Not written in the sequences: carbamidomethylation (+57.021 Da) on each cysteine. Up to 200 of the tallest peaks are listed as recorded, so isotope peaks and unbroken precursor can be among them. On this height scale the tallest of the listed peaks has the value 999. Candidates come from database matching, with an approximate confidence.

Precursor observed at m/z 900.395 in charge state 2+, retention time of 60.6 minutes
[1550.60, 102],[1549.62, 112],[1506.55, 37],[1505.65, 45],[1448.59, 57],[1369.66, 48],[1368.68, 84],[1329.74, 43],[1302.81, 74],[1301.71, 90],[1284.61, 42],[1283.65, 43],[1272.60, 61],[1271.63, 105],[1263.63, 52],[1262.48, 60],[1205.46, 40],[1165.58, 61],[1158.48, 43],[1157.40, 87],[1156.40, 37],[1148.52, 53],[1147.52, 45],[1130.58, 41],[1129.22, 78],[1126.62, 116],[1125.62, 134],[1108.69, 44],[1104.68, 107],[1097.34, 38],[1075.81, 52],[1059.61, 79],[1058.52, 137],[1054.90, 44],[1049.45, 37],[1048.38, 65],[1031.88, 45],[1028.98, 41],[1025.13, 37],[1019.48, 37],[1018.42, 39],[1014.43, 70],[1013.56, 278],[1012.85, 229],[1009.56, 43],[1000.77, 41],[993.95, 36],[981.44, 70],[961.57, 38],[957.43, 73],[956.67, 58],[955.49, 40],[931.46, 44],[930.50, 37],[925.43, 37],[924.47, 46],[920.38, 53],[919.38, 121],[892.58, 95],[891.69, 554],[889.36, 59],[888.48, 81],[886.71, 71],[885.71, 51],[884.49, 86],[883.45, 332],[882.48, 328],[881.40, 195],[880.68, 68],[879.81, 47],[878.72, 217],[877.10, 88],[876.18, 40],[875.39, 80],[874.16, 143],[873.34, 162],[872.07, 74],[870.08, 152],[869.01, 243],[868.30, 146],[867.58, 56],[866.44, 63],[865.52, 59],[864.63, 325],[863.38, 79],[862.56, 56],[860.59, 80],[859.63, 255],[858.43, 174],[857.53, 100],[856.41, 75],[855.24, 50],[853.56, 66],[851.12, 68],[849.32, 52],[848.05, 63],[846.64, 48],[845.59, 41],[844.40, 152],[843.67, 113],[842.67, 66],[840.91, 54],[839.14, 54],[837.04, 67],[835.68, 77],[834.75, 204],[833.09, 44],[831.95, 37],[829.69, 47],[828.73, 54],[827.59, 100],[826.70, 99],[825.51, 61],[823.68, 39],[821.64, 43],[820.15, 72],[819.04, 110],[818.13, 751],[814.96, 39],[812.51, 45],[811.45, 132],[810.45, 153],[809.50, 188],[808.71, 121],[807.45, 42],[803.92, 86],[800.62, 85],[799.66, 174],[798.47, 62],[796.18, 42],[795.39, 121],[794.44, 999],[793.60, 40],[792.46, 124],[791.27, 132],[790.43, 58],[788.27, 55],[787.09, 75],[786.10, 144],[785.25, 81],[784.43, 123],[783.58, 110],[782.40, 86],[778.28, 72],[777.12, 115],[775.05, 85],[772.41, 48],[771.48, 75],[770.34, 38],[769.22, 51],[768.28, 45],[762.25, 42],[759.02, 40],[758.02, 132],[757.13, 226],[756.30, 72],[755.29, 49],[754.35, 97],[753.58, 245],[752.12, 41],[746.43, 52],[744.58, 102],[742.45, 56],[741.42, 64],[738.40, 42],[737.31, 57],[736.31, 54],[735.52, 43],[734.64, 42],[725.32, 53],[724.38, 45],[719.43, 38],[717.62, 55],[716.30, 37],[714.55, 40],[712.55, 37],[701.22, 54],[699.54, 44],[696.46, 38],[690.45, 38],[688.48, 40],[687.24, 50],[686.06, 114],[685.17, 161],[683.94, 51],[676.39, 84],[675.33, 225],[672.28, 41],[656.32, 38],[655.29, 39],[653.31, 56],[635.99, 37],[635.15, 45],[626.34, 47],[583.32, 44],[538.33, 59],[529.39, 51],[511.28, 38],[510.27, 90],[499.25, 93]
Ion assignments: 791.27 is y6 | 919.38 is y7 +K | 1018.42 is y8 +V | 1147.52 is y9 +E | 1262.48 is y10 +D | 1448.59 is y12 +AD | 1549.62 is y13 +T | 538.33 is b5 | 653.31 is b6 +D | 782.40 is b7 +E | 881.40 is b8 +V | 1009.56 is b9 +K | 1271.63 is b11 +M[Oxidation]D | 1505.65 is b13 +SF | 818.13 is b14²⁺ +E | 863.38 is b8-H2O | 510.27 is a5 | 891.69 is precursor-H2O²⁺ | 920.38 is y7 isotope | 1263.63 is y10 isotope | 1272.60 is b11 isotope | 1506.55 is b13 isotope | 1550.60 is y13 isotope
Peptide call: IHTADDEVKM[Oxidation]DSFEF, 0.99
Mods: oxidation on M10; Molecular formula: C78H114N18O29S; Calculated mass: 1798.7720 Da; Backbone bonds with an ion: 10 of 14; Source protein: FRAS1-related extracellular matrix protein 2 (FREM2, Q5SZK8); Protein positions: 1495-1509; Residues the ladder does not order: I1-H2, A4-D5, M10-D11, S12-F13

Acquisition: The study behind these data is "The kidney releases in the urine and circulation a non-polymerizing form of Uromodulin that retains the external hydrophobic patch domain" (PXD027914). The sample was sourced from Homo sapiens. The sample: method: Orbitrap Fusion Lumos, chymotrypsin digest, CID. Digestion enzyme: chymotrypsin. The experiment used CID for fragmentation. Expect fragment mass errors of up to 0.5 m/z.